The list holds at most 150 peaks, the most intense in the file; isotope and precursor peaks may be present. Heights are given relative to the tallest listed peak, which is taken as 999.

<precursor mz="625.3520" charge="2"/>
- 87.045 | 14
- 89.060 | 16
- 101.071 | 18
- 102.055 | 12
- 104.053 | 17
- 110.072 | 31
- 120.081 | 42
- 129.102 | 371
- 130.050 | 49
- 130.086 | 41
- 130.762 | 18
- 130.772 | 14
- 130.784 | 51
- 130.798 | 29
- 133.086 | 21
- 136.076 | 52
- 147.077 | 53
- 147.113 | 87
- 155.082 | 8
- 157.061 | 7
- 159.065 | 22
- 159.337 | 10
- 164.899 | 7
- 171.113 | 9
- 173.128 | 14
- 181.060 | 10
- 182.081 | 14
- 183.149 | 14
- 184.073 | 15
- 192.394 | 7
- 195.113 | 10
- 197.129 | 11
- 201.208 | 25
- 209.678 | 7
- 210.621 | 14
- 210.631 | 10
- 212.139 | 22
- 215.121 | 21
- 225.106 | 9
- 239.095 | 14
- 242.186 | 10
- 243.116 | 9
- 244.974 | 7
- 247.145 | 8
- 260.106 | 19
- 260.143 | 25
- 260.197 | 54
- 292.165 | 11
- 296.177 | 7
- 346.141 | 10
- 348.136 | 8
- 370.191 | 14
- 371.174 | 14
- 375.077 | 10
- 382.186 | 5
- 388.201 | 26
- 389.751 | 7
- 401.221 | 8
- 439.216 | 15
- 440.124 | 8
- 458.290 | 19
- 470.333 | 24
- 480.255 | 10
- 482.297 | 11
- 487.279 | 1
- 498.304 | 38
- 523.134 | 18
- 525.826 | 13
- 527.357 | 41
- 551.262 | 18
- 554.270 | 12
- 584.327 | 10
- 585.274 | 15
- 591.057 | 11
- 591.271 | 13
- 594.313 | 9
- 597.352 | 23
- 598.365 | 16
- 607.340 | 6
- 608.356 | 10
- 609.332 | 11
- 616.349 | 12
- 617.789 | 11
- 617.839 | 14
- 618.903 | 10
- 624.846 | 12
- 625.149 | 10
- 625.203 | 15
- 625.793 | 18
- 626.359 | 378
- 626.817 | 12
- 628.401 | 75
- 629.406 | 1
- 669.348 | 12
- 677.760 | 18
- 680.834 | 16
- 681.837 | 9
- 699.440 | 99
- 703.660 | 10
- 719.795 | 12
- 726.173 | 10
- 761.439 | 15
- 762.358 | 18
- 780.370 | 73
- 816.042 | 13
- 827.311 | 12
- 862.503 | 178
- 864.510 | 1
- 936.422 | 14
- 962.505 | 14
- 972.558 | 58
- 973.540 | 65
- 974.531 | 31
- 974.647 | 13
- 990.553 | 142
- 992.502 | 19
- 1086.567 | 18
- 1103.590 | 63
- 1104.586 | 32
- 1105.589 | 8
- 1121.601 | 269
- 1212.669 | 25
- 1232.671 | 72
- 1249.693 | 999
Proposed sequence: KMQYATGPLLK
P(correct): 99%
Alternative assignments: none in contention
Mods: none
Chemical formula: C57H96N14O15S
Precursor mass error: -0.5 ppm
Matched intensity: 62%
Cleavages seen: 10 of 10
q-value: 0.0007
Protein match: Thioredoxin reductase-like selenoprotein T (SELENOT, P62341)
Location: 32-42
Protein's organism: Homo sapiens
Order not shown by the fragments: none
Peak identities: 101.071 (imm. Q), 104.053 (imm. M), 129.102 (y1-H2O), 130.086 (y1-NH3), 136.076 (imm. Y), 147.113 (y1), 242.186 (y2-H2O), 243.116 (b2-NH3), 260.143 (b2), 260.197 (y2), 370.191 (b3-H2O), 371.174 (b3-NH3), 388.201 (b3), 439.216 (b8(2+)), 470.333 (y4), 527.357 (y5), 551.262 (b4), 616.349 (precursor-H2O(2+)), 628.401 (y6), 629.406 (y6+i), 699.440 (y7), 762.358 (b7-H2O), 780.370 (b7), 862.503 (y8), 972.558 (y9-H2O), 973.540 (y9-NH3), 990.553 (y9), 1086.567 (b10-NH3), 1103.590 (b10), 1104.586 (b10+i), 1105.589 (b10+2i), 1121.601 (y10), 1249.693 (precursor)

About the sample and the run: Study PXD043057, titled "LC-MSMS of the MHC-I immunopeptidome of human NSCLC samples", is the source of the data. In terms of species, the sample is from Homo sapiens. The sample: material: lung tumor tissue; clinical group: non-small cell lung carcinoma; extract: MHC class I immunoprecipitation (W6/32), eluted peptides. Take into account that no protease digestion was applied to these peptides. Data acquired on orbitrap.